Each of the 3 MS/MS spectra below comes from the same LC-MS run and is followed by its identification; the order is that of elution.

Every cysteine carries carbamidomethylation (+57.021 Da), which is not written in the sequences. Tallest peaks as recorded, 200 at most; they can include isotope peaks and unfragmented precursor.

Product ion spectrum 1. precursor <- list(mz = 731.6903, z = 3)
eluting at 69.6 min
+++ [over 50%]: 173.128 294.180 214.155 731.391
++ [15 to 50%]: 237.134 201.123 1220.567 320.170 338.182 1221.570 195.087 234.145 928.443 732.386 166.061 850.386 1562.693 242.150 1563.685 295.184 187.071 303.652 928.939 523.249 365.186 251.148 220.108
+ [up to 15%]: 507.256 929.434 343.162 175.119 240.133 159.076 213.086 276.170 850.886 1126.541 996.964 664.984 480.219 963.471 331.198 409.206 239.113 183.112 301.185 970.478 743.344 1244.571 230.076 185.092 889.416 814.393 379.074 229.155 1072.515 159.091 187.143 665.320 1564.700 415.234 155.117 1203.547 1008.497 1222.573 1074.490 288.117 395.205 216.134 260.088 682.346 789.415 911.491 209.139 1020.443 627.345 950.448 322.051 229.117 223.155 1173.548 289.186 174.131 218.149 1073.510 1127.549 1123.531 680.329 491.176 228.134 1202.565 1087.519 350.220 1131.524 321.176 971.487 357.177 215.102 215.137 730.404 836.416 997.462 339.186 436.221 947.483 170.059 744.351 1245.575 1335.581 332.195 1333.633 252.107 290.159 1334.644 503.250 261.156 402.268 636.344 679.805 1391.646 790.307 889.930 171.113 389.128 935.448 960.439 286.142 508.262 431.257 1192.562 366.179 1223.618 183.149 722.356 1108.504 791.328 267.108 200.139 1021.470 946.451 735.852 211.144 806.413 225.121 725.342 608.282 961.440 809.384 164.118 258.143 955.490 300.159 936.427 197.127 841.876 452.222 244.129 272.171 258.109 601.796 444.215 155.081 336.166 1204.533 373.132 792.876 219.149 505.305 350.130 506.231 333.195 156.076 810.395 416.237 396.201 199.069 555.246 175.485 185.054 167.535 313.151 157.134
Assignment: SLHGGIDQYDRDSIINDFK
Estimated confidence: highly likely, 90%
Calculated mass: 2192.0498 Da
Share of listed intensity explained: 29%
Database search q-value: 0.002
Ions assigned:
a(2)	173.128
a(2) M+1	174.131
b(2)-H2O	183.112
b(2)	201.123
int(GGI)	228.134
int(HGG)	252.107
y(2)-H2O	276.170
int(GID)	286.142
y(2)	294.180
y(2) M+1	295.184
b(3)-H2O	320.170
b(3)-H2O M+1	321.176
b(3)	338.182
b(3) M+1	339.186
int(IND)	343.162
int(IDQ)	357.177
b(4)	395.205
y(3)	409.206
b(5)	452.222
y(4)-NH3	506.231
y(4)	523.249
y(5)	636.344
y(17)+++	664.984
y(17)+++ M+1	665.320
b(7)	680.329
y(16)++	928.443
y(16)++ M+1	928.939
y(16)++ M+2	929.434
b(17)++	950.448
y(17)++	996.964
y(17)++ M+1	997.462

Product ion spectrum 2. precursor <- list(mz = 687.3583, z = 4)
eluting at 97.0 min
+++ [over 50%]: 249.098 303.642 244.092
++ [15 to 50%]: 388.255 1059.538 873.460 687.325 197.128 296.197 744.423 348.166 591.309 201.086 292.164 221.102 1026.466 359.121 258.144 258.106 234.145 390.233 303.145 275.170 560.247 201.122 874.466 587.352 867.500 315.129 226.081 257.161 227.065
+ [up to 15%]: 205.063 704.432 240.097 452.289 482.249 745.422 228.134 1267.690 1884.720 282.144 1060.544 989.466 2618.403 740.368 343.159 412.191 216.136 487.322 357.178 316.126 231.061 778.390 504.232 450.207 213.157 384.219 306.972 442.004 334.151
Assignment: YKPVVLTDDQVDQALWEEQVLQK selected as M+2
Estimated confidence: highly likely, 90%
Calculated mass: 2743.4069 Da
Share of listed intensity explained: 30%
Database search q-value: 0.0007
Ions assigned:
y(2)-H2O	257.161
y(2)-NH3	258.144
y(2)	275.170
b(2)	292.164
int(PVV)	296.197
int(DQA)	315.129
int(DQV)	343.159
int(EQV)	357.178
y(3)	388.255
y(4)	487.322
b(5)	587.352
y(6)	744.423
y(6) M+1	745.422
b(14)-NH3++	778.390
y(7)	873.460
y(7) M+1	874.466
y(8)	1059.538
y(8) M+1	1060.544

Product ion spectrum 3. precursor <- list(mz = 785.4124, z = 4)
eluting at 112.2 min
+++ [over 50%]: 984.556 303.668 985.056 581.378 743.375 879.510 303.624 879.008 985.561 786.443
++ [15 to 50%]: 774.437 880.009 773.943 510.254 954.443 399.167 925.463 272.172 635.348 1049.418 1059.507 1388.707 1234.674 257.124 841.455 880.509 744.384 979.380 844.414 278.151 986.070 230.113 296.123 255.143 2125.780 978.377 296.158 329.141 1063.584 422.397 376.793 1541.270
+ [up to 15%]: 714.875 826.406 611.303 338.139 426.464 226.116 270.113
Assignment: ESPPTVDSTQQPNPLPLRLPEMEPLVPR selected as M+1
Estimated confidence: highly likely, 90%
Calculated mass: 3136.6227 Da
Share of listed intensity explained: 46%
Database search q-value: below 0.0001
Ions assigned:
y(2)-NH3	255.143
y(2)	272.172
int(PPT-H2O)	278.151
b(3)-H2O	296.123
int(PPT)	296.158
int(PPTVD)	510.254
y(5)	581.378
b(6)	611.303
y(13)++	773.943
y(7)	841.455
y(15)++	879.008
y(15)++ M+1	879.510
y(15)++ M+2	880.009
y(15)++ M+3	880.509
y(17)++	984.556
y(17)++ M+1	985.056
y(17)++ M+2	985.561
y(17)++ M+3	986.070

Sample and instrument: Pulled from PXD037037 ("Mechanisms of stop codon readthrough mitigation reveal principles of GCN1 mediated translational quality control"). The study's record names Caenorhabditis elegans and Homo sapiens. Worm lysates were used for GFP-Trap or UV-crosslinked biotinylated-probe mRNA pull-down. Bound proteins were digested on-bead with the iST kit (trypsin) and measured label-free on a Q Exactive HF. Digestion was done with trypsin. Data were collected with HCD fragmentation on Q Exactive HF.